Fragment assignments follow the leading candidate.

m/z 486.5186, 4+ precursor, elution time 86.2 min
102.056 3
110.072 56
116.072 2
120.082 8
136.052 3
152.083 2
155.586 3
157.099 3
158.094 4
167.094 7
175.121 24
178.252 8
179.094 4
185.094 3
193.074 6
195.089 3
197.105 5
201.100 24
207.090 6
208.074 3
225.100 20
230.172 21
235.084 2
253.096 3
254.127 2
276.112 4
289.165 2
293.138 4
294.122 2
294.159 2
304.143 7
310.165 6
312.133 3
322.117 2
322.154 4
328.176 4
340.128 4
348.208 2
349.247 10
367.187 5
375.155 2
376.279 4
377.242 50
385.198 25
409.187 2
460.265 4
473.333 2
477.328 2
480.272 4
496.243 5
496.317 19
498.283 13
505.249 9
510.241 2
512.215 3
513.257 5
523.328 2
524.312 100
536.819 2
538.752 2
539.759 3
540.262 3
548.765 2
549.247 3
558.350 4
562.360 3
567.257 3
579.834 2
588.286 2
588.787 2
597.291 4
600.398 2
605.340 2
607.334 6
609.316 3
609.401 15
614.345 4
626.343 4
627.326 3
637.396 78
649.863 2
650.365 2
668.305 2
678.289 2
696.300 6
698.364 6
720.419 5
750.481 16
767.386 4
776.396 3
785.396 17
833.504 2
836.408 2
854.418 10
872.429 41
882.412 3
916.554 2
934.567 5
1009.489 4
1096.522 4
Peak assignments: {"immonium E": 102.06, "immonium H": 110.07, "immonium F": 120.08, "internal PS-28": 157.10, "y1-17": 158.09, "y1": 175.12, "internal PS": 185.09, "internal SH-28": 197.11, "internal SH-18": 207.09, "internal SH": 225.10, "tag ion": 230.17, "internal SHS-18": 294.12, "internal PSH-18": 304.14, "y2-18": 310.17, "internal SHS": 312.13, "internal PSH": 322.15, "y2": 328.18, "a1": 349.25, "y3-18": 367.19, "internal SSAE": 375.16, "b1": 377.24, "y3": 385.20, "internal PSHS": 409.19, "y4-18": 480.27, "y9-18^2+": 496.24, "a2": 496.32, "y4": 498.28, "y9^2+": 505.25, "b2": 524.31, "y10-18^2+": 539.76, "y10-18^2+ M+1": 540.26, "y10^2+": 548.77, "internal PSHSSA": 567.26, "b8^2+": 579.83, "y11-18^2+": 588.29, "y11-18^2+ M+1": 588.79, "y11^2+": 597.29, "y5-18": 609.32, "a3": 609.40, "b9-18^2+": 614.35, "y5": 627.33, "b3": 637.40, "b10-18^2+": 649.86, "b10-18^2+ M+1": 650.37, "y6": 698.36, "b4": 750.48, "y7-18": 767.39, "y7": 785.40, "y8-18": 854.42, "y8": 872.43, "b6-18": 916.55, "b6": 934.57, "y9": 1009.49, "y10": 1096.52}
Best hit: (tmt)-FFLIPSHSSAEIGH(ox)R
Posterior probability: 0.90
Elemental formula: C86[13C]4H136N23[15N]O24; Theoretical neutral mass: 1942.0264 Da; Precursor error: +9.7 ppm; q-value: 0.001; Protein match: Nicotinate-nucleotide--dimethylbenzimidazole phosphoribosyltransferase (cobT, B8G2F3); Protein positions: 301-315; Taxon: Desulfitobacterium hafniense; Measured neutral mass: 1942.045 Da; Residues whose order the peaks leave open: none

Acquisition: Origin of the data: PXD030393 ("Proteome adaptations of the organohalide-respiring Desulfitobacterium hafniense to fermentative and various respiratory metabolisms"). Sample source (organism): Desulfitobacterium hafniense DCB-2. Sample conditions: strain: DCB-2; material: cells; extract: OFF-Gel peptide fraction; fraction: 09. Cleavage enzyme: trypsin. The mass spectrometer used was Orbitrap Fusion Lumos, with HCD as the fragmentation method.